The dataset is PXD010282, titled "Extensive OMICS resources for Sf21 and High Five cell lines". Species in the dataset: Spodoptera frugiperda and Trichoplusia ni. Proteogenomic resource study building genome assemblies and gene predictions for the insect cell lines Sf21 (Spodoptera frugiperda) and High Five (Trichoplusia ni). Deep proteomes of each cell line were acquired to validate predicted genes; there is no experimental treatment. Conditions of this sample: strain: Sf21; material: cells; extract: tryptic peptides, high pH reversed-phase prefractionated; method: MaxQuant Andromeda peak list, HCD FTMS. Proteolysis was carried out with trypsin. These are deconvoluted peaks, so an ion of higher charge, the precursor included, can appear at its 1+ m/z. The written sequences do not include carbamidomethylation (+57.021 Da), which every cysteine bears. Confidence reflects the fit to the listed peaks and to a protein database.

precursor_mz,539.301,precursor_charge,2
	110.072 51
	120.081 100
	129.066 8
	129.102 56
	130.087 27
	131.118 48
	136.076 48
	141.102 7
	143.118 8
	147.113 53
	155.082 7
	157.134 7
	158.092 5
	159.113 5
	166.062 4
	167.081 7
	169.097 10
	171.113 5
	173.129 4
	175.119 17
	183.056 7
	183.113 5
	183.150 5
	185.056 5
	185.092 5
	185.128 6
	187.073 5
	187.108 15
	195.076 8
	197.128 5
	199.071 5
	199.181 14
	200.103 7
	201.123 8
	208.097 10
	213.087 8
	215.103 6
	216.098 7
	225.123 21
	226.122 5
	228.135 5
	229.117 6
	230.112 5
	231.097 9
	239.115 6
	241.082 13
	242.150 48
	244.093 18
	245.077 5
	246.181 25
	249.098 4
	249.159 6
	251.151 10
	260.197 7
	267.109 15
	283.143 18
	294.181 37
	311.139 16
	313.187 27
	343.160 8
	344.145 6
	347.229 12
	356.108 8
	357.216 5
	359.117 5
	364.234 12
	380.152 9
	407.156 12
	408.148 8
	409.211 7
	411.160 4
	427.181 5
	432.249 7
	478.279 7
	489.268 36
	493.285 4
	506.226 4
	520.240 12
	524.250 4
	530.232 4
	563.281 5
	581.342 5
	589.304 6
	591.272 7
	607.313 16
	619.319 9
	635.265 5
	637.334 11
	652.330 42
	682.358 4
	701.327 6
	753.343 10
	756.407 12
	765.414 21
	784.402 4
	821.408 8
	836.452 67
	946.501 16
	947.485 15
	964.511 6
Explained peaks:
| m/z | ion |
|---|---|
| 147.113 | y1 +K |
| 246.181 | y2 +V |
| 432.249 | y4 +GE |
| 489.268 | y5 +G |
| 652.330 | y6 +Y |
| 765.414 | y7 +L |
| 836.452 | y8 +A |
| 964.511 | y9 +Q |
| 242.150 | b2 +IQ |
| 313.187 | b3 +A |
| 129.102 | y1-H2O |
| 130.087 | y1-NH3 |
| 357.216 | y3-H2O |
| 946.501 | y9-H2O |
| 947.485 | y9-NH3 |
| 225.123 | b2-NH3 |
| 244.093 | int GGE |
| 343.160 | int GGEV |
| 407.156 | int YGGE |
| 136.076 | imm Y |
Best match: IQALYGGEVK (0.99)
Molecular formula: C49H80N12O15 | Neutral mass: 1076.587 Da | Order not fixed by the main ion series: G7-E8